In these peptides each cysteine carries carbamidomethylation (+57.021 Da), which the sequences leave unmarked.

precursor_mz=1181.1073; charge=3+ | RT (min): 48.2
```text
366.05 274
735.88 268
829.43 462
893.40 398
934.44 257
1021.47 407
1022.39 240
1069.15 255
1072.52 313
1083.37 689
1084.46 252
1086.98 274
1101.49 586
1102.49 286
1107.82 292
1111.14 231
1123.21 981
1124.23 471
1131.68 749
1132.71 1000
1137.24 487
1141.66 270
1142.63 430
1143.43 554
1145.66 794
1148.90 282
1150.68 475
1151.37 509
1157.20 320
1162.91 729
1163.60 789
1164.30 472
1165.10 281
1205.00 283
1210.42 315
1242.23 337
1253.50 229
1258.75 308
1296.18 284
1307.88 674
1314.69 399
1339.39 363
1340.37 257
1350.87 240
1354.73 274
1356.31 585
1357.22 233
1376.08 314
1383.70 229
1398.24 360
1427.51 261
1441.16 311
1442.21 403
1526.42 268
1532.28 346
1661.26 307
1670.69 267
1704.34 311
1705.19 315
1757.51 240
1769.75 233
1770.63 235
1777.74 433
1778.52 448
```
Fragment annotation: 934.44 [y9]; 1021.47 [y10 +S]; 1339.39 [y13 +SAC]; 735.88 [y14++ +M]; 1150.68 [y21++]; 1441.16 [y26++]; 1242.23 [b13]; 1757.51 [b17]; 1145.66 [b22++]; 1141.66 [y21-H2O++]; 1427.51 [y27-H3PO4++]; 1532.28 [b30-H2O++]; 1148.90 [prec-H3PO4+++]; 1022.39 [y10 isotope]; 1340.37 [y13 isotope]
Best match: EGGGDSSASS(ph)PTEEEQEQGEMSACSDEGTAQEGK, very low, 35%; alternatively EGGGDSSAS(ph)SPTEEEQEQGEMSACSDEGTAQEGK, very low, 10%; alternatively EGGGDSS(ph)ASSPTEEEQEQGEMSACSDEGTAQEGK, very low, 5%; alternatively EGGGDS(ph)SASSPTEEEQEQGEMSACSDEGTAQEGK, very low, 5%; alternatively something unlisted, low, 45%

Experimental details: Sample from Mus musculus. Global hippocampal phosphoproteome profiling of the 5XFAD familial Alzheimer's disease mouse model versus wild-type mice across three ages (three, six and nine months) with equal numbers of males and females. These runs belong to the nine-month time point. The sample: material: hippocampus; time: 9 months of age; extract: TiO2-enriched phosphopeptides. The protease here was trypsin. Instrument: LTQ Orbitrap Elite; fragmentation: CID. Fragment tolerance: 0.5 m/z.